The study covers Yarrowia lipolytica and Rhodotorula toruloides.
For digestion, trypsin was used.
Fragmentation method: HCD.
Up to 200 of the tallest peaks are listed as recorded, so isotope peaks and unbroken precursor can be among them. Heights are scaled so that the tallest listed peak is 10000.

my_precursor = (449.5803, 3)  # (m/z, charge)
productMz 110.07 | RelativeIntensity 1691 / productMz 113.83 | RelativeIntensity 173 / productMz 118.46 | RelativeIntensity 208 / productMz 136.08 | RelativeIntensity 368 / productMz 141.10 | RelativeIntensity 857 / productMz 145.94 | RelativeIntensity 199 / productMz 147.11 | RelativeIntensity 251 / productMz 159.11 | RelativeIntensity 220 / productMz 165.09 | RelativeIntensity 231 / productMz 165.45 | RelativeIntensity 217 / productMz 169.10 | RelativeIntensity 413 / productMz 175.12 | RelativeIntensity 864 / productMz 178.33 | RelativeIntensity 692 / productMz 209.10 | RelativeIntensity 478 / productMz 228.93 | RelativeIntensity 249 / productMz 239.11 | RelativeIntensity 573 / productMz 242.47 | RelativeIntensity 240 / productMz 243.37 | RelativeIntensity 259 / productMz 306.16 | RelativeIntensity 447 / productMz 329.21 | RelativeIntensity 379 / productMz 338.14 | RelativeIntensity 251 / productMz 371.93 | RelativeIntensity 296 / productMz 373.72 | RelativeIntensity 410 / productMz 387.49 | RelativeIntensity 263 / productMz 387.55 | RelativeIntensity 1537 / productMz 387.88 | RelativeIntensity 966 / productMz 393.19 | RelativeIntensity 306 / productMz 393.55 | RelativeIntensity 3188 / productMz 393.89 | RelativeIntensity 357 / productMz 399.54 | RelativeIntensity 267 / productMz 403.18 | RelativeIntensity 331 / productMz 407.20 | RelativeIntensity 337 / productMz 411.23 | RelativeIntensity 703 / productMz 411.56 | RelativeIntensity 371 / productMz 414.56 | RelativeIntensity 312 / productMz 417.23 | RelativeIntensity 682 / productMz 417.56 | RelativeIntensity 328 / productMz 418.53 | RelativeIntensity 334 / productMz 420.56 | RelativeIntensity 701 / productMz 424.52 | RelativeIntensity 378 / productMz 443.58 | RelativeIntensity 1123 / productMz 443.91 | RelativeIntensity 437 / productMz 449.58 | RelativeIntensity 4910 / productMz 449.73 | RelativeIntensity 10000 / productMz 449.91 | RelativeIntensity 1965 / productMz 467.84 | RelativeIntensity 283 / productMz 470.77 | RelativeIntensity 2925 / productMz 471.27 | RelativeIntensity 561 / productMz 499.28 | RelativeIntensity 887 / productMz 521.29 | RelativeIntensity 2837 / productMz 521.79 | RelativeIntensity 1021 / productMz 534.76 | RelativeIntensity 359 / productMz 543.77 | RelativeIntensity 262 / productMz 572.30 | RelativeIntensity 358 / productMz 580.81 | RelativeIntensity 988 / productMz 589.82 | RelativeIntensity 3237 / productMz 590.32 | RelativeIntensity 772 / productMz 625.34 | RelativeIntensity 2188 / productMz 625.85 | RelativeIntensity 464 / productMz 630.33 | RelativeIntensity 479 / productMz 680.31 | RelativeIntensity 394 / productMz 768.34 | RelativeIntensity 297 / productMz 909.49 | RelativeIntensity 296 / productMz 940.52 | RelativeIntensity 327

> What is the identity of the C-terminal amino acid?
That is arginine (R).

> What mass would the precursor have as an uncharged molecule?
1345.719 Da [(m/z − 1.00728) × 3].

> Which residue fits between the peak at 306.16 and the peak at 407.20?
For a gap of 101.04, the match is threonine (T), with residue mass 101.05.

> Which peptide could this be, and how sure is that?
PAHTPADRNLVR [very high, 99%]

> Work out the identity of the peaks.
449.58 -> p 3+ | 589.82 -> y10 2+ | 393.55 -> y10 3+ | 470.77 -> y8 2+ | 521.29 -> y9 2+ | 625.34 -> y11 2+ | 449.91 -> p 3+ isotope | 110.07 -> imm(H) | 443.58 -> p-H2O 3+ | 521.79 -> y9 2+ isotope | 580.81 -> y10-H2O 2+ | 175.12 -> y1 | 141.10 -> a2 | 590.32 -> y10 2+ isotope | 417.23 -> y11 3+ | 239.11 -> internal HT | 471.27 -> y8 2+ isotope | 209.10 -> internal AH | 625.85 -> y11 2+ isotope | 306.16 -> b3 | 443.91 -> p-H2O 3+ isotope | 169.10 -> b2 | 329.21 -> y5 2+ | 393.89 -> y10 3+ isotope | 407.20 -> b4 | 417.56 -> y11 3+ isotope | 940.52 -> y8